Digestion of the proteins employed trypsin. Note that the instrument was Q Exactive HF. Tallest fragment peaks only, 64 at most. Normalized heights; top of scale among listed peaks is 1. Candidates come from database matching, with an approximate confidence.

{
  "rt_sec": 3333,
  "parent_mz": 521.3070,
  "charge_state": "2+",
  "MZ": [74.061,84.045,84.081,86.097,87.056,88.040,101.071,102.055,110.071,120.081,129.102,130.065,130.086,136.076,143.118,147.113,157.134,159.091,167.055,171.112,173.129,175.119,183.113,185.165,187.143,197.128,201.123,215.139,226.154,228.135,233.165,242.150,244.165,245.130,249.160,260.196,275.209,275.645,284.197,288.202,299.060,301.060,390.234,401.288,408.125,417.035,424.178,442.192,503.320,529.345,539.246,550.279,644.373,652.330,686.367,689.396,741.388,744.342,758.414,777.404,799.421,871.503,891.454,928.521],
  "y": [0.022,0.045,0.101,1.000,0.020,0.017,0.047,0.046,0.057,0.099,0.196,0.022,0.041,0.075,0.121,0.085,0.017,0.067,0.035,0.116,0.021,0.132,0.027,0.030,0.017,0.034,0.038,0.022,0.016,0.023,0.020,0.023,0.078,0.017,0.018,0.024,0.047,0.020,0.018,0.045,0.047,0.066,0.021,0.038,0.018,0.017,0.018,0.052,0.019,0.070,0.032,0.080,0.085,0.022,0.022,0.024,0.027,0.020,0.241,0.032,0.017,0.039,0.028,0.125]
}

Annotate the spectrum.
y1 +R	175.119
y2 +I	288.202
y3 +L	401.288
y4 +Q	529.345
y5 +D	644.373
y6 +N	758.414
y7 +I	871.503
y8 +G	928.521
b2 +LG	171.112
b3 +I	284.197
y6-NH3	741.388
a2	143.118
int. IN	228.135
int. QL	242.150
imm. Q-NH3	84.045
imm. L/I	86.097
imm. N	87.056
imm. D	88.040
imm. Q	101.071

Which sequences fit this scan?
LGINDQLIR
P(correct): 0.99

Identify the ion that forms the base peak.
m/z 86.097 is due to imm. L/I, that is, the immonium ion of leucine or isoleucine.

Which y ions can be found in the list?
y1, y2, y3, y4, y5, y6, y7 and y8.

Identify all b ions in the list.
b2 and b3.